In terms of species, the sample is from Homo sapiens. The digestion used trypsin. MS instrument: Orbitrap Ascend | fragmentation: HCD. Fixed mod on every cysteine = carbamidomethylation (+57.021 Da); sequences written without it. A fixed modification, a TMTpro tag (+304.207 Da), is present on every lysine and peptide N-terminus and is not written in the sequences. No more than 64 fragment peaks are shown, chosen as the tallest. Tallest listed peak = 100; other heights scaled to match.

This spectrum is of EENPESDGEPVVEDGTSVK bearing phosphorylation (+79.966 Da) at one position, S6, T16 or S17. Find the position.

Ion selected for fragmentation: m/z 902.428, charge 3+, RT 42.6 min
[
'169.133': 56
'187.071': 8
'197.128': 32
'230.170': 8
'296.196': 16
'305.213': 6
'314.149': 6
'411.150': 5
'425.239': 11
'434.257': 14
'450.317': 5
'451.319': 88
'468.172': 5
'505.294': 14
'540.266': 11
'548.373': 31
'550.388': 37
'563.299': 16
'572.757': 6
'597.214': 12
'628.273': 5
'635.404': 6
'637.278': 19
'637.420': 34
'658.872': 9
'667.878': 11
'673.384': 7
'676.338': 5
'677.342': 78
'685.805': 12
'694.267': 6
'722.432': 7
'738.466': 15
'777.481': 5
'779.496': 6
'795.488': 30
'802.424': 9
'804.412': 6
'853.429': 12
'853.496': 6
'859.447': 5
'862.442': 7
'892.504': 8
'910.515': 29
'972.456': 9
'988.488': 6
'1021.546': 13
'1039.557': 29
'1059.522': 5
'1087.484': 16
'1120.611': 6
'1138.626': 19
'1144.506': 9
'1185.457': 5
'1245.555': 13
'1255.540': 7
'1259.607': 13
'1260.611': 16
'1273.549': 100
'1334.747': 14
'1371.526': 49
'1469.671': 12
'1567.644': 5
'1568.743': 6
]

A fit to y5 at 795.488, y7 at 1039.557 and b9 at 1371.526 is obtained with S6 and not with T16. S6, not S17, is consistent with y3 at 637.420, y5 at 795.488 and b9 at 1371.526. It sits on S6: EENPES[+79.9663]DGEPVVEDGTSVK.

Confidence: confident, 99%
Annotation: {"b9-H3PO4": 1273.549, "y1": 451.319, "b3": 677.342, "int. PV-CO": 169.133, "b9": 1371.526, "y2": 550.388, "y3": 637.420, "int. PV": 197.128, "y5": 795.488, "y7": 1039.557, "y6": 910.515, "y8": 1138.626, "b2": 563.299, "int. PVV": 296.196, "b7-H3PO4": 1087.484, "y4": 738.466, "y10": 1334.747, "b1": 434.257, "y7-H2O": 1021.546, "b11-H3PO4": 1469.671, "int. PVVED": 540.266, "y10^2": 667.878, "int. EPVV": 425.239, "b6-H3PO4": 972.456, "y10-H2O^2": 658.872, "b8-H3PO4": 1144.506, "int. GE": 187.071, "y6-H2O": 892.504, "cleaved tag": 305.213, "y8-H2O": 1120.611, "b12-H3PO4": 1568.743, "y5-H2O": 777.481, "b7": 1185.457, "b11": 1567.644}